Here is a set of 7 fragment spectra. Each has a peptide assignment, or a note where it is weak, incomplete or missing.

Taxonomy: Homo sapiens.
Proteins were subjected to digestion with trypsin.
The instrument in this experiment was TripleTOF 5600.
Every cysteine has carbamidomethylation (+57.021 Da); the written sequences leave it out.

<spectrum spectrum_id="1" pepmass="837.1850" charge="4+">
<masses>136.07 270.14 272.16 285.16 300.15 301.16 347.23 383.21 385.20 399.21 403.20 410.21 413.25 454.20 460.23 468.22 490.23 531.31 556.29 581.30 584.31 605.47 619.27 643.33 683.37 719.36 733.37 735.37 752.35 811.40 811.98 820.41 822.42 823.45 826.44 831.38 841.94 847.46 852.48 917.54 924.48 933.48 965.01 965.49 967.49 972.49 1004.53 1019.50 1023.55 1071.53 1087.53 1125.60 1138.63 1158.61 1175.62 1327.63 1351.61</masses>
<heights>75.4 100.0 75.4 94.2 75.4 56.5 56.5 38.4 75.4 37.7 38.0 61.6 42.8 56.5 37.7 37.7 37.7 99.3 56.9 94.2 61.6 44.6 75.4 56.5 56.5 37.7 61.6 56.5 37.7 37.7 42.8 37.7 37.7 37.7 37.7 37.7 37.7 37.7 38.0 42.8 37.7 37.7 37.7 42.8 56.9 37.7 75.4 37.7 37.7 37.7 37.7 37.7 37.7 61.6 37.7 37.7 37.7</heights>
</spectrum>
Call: DALVNAVVDSLSAYGSTVSNLQHSALMAPSSLK
Estimated confidence: 0.90
Peak assignments:
- Y immonium, 136.07
- a3, 272.16
- b3, 300.15
- y3, 347.23
- internal AVVD, 385.20
- b4, 399.21
- internal SALM, 403.20
- y5, 531.31
- b6, 584.31
- y19 3+, 643.33
- b7, 683.37
- y7, 733.37
- y16 2+, 841.94
- b10-NH3, 967.49
- y10, 1004.53

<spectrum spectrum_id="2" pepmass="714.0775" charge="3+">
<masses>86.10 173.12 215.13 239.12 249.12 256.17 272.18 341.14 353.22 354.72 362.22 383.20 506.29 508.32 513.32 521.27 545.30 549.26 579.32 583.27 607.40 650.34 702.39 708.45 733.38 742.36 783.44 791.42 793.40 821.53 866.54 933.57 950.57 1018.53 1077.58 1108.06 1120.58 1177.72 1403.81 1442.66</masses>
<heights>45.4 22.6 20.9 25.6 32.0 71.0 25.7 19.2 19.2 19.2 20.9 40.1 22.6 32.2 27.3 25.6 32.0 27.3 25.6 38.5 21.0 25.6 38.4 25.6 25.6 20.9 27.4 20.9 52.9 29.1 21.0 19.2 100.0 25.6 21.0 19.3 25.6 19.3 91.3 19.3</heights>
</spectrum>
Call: GVVVWPVPENIEITVTLFK
Estimated confidence: 0.90
Peak assignments:
- L/I immonium, 86.10
- b3, 256.17
- y6 2+, 354.72
- y4, 508.32
- y12 2+, 702.39
- y6, 708.45
- y7, 821.53
- y8, 950.57
- b10, 1077.58
- y12, 1403.81

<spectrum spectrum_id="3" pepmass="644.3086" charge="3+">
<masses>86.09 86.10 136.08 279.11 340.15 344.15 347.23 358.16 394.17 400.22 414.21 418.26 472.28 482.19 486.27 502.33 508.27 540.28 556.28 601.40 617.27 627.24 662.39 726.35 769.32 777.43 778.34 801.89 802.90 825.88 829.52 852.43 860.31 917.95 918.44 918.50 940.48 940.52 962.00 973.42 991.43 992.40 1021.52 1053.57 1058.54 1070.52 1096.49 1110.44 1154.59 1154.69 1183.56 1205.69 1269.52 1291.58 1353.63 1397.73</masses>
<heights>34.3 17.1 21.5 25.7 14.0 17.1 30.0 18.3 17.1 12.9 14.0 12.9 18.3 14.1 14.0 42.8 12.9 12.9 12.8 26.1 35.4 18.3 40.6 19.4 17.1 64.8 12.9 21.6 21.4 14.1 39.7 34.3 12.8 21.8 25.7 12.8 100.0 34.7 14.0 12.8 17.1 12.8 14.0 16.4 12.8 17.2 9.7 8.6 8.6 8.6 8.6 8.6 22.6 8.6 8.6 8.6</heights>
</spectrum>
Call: VEDLCCTLYDMLASIK
Estimated confidence: 0.99
Peak assignments:
- L/I immonium, 86.09
- Y immonium, 136.08
- b3, 344.15
- y3, 347.23
- y4, 418.26
- b5, 617.27
- y6, 662.39
- y7, 777.43
- b7-H2O, 860.31
- y8, 940.48
- b8-H2O, 973.42
- b8, 991.43
- y9, 1053.57
- b10, 1269.52

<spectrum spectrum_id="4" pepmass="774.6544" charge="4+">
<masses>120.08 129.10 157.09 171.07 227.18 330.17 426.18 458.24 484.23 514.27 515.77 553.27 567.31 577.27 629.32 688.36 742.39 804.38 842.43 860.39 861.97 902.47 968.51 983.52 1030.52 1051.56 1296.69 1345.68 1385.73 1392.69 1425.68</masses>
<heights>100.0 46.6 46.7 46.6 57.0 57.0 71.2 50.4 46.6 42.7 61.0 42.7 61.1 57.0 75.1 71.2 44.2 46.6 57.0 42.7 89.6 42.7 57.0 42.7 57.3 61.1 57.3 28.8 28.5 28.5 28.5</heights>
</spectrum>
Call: ILLDEFGNQIETPSIEEALQIIHDTEK
Estimated confidence: 0.60
Peak assignments:
- F immonium, 120.08
- b2, 227.18
- internal SIE, 330.17
- y6, 742.39
- b8, 902.47
- y8, 983.52
- b9, 1030.52
- y11, 1296.69

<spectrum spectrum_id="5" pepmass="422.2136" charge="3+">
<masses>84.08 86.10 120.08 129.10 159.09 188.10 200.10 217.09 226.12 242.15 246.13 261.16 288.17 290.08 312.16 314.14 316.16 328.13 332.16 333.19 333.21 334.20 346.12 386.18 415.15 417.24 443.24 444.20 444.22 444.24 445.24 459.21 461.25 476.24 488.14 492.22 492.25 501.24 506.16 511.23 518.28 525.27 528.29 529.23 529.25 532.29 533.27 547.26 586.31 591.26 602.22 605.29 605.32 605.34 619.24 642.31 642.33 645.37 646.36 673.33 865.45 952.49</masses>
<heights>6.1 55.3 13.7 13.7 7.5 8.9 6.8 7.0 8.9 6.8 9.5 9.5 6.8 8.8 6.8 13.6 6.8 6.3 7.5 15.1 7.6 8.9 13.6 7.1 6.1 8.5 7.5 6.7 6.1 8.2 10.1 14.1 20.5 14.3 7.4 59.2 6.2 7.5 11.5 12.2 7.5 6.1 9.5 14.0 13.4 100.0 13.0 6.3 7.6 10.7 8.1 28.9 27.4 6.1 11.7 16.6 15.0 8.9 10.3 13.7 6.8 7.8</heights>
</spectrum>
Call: NTPSFLIACNK
Estimated confidence: 0.99
Peak assignments:
- L/I immonium, 86.10
- F immonium, 120.08
- y1-H2O, 129.10
- a2, 188.10
- y2, 261.16
- internal PSF, 332.16
- y4, 492.22
- y9 2+, 525.27
- b5-H2O, 529.23
- b5, 547.26
- y5, 605.32
- b6-H2O, 642.33
- y7, 865.45
- y8, 952.49

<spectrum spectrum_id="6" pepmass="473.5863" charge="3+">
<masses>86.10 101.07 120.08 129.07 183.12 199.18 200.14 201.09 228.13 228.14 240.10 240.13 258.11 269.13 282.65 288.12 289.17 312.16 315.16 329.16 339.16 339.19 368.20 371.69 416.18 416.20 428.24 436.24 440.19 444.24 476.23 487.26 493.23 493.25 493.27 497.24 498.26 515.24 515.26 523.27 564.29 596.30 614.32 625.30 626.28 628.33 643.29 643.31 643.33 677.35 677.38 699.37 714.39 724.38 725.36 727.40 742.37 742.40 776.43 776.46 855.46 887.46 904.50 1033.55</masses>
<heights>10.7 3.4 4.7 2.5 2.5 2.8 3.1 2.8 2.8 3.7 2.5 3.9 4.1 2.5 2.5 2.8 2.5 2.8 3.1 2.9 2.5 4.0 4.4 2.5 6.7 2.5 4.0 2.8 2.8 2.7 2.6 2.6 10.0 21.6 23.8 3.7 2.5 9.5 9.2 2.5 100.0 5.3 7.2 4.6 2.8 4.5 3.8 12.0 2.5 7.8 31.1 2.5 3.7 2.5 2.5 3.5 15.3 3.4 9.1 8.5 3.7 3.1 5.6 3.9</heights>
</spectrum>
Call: GAVSAEQVIAGFNR
Estimated confidence: 0.99
Peak assignments:
- L/I immonium, 86.10
- a2, 101.07
- F immonium, 120.08
- b2, 129.07
- internal AE, 201.09
- b3, 228.13
- internal EQ-H2O, 240.10
- internal EQ, 258.11
- b4, 315.16
- y6 2+, 339.19
- b5-H2O, 368.20
- y8-NH3 2+, 444.24
- y4-NH3, 476.23
- y4, 493.25
- b6-H2O, 497.24
- b6, 515.24
- y5, 564.29
- y11 2+, 596.30
- b7-H2O, 625.30
- b7-NH3, 626.28
- b7, 643.31
- y6, 677.38
- b8-H2O, 724.38
- b8-NH3, 725.36
- b8, 742.37
- y7, 776.43
- b9, 855.46
- y8-NH3, 887.46
- y8, 904.50
- y9, 1033.55

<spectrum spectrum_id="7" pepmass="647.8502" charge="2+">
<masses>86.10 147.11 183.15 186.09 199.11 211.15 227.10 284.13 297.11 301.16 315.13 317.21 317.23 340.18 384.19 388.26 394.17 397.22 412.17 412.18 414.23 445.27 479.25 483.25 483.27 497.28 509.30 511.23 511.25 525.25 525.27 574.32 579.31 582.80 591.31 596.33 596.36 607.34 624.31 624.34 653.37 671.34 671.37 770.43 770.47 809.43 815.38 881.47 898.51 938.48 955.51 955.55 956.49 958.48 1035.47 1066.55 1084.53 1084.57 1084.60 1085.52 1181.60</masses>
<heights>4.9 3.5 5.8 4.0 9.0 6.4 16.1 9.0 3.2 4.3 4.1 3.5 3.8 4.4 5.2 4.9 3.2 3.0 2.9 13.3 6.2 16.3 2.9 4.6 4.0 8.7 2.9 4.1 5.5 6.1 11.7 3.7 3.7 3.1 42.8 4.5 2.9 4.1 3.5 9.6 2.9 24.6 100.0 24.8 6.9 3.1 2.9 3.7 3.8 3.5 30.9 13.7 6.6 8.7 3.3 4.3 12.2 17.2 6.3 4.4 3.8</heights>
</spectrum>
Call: LPEGQVPEGAGLK
Estimated confidence: 0.99
Peak assignments:
- L/I immonium, 86.10
- y1, 147.11
- a2, 183.15
- b2, 211.15
- internal PE, 227.10
- internal EGQ, 315.13
- y3, 317.21
- b3, 340.18
- y4, 388.26
- internal PEGQ, 412.18
- y5, 445.27
- internal PEGQV, 511.25
- b5, 525.27
- y6, 574.32
- y12-NH3 2+, 582.80
- y12 2+, 591.31
- b6, 624.34
- y7-H2O, 653.37
- y7, 671.37
- y8, 770.43
- y9-NH3, 881.47
- y9, 898.51
- y10-NH3, 938.48
- y10, 955.51
- y11-H2O, 1066.55
- y11, 1084.57
- y12, 1181.60